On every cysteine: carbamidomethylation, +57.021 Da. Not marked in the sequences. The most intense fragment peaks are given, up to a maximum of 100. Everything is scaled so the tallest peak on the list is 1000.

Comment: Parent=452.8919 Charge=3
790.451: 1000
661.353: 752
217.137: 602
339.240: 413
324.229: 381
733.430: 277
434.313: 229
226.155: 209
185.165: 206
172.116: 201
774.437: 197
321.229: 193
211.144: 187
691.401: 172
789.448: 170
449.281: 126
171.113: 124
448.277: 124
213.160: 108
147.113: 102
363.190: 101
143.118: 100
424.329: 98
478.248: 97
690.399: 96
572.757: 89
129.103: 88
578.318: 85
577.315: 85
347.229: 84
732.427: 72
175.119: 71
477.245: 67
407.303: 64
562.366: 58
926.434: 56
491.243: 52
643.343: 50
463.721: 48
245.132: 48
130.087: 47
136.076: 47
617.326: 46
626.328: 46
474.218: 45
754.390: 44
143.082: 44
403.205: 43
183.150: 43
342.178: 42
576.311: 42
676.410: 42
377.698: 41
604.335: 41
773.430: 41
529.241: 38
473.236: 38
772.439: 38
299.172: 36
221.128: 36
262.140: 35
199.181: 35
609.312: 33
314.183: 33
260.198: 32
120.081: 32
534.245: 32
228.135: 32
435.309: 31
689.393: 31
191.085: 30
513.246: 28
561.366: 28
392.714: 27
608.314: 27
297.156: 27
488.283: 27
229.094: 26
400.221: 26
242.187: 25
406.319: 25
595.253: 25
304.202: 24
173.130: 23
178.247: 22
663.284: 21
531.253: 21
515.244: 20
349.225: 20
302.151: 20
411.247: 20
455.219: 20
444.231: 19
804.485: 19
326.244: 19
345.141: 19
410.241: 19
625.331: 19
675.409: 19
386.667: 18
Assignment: LVSMGDHEELAR
Chance of being right: 85%
PTMs: none; Elemental formula: C56H93N17O20S; Explained intensity: 8%; Bonds covered: 7 of 11; Neutral mass: 1355.654 Da; Peptide ends: one end was not made by the enzyme
Annotated peaks: 185.165 (a2) | 213.160 (b2) | 572.757 (y10^2+) | 175.119 (y1) | 926.434 (y8) | 463.721 (y8^2+) | 617.326 (y5) | 754.390 (y6) | 377.698 (y6^2+) | 529.241 (y9^2+) | 488.283 (y4)

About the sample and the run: Organism: Moorella thermoacetica ATCC 39073. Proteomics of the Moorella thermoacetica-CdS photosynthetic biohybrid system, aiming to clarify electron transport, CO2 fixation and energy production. Sample conditions: strain: ATCC 39073. Proteolysis: trypsin. The peptide ions were fragmented by HCD; the mass spectrometer was Orbitrap Fusion Lumos.